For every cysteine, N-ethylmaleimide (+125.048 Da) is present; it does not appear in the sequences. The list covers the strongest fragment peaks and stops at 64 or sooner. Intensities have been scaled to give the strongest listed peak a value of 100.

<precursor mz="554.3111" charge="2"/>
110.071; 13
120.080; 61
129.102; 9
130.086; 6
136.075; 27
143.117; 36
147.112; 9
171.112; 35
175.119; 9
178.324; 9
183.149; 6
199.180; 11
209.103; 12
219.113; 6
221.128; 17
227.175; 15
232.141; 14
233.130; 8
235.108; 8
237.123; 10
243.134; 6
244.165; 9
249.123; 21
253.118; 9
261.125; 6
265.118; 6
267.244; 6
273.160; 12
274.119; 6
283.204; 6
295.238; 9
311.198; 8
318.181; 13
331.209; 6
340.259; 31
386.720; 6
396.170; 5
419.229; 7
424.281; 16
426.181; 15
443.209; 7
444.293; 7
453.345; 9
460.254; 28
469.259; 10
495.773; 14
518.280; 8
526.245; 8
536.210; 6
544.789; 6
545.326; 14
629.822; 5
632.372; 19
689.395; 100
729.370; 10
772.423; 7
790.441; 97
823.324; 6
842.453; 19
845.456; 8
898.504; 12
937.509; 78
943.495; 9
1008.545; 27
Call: VAFTGSTLVGR
Certainty: 99%
Molecular formula: C49H82N14O15
Intensity explained: 59%
Bonds covered: 9 of 10
Measured neutral mass: 1106.608 Da
Residues the ladder does not order: S6-T7
Ion assignments:
110.071; 13 <?>
120.080; 61 <imm F>
129.102; 9 <?>
130.086; 6 <?>
136.075; 27 <?>
143.117; 36 <a2>
147.112; 9 <?>
171.112; 35 <b2>
175.119; 9 <y1>
178.324; 9 <?>
183.149; 6 <?>
199.180; 11 <?>
209.103; 12 <?>
219.113; 6 <int(AF)>
221.128; 17 <int(FT-CO)>
227.175; 15 <?>
232.141; 14 <y2>
233.130; 8 <?>
235.108; 8 <?>
237.123; 10 <?>
243.134; 6 <?>
244.165; 9 <?>
249.123; 21 <int(FT)>
253.118; 9 <?>
261.125; 6 <?>
265.118; 6 <?>
267.244; 6 <?>
273.160; 12 <?>
274.119; 6 <?>
283.204; 6 <?>
295.238; 9 <?>
311.198; 8 <?>
318.181; 13 <b3>
331.209; 6 <y3>
340.259; 31 <?>
386.720; 6 <y8-H2O++>
396.170; 5 <?>
419.229; 7 <b4>
424.281; 16 <?>
426.181; 15 <?>
443.209; 7 <?>
444.293; 7 <y4>
453.345; 9 <?>
460.254; 28 <y9-H2O++>
469.259; 10 <y9++>
495.773; 14 <y10-H2O++>
518.280; 8 <?>
526.245; 8 <?>
536.210; 6 <?>
544.789; 6 <?>
545.326; 14 <?>
629.822; 5 <?>
632.372; 19 <y6>
689.395; 100 <y7>
729.370; 10 <?>
772.423; 7 <y8-H2O>
790.441; 97 <y8>
823.324; 6 <?>
842.453; 19 <?>
845.456; 8 <?>
898.504; 12 <?>
937.509; 78 <y9>
943.495; 9 <?>
1008.545; 27 <y10>

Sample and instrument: The study's record names Yarrowia lipolytica and Rhodotorula toruloides. Conditions of this sample: strain: IFO0880; material: cells; method: label-free data-dependent acquisition, Orbitrap Fusion Lumos. Proteins were proteolysed with trypsin. Fragmentation: HCD.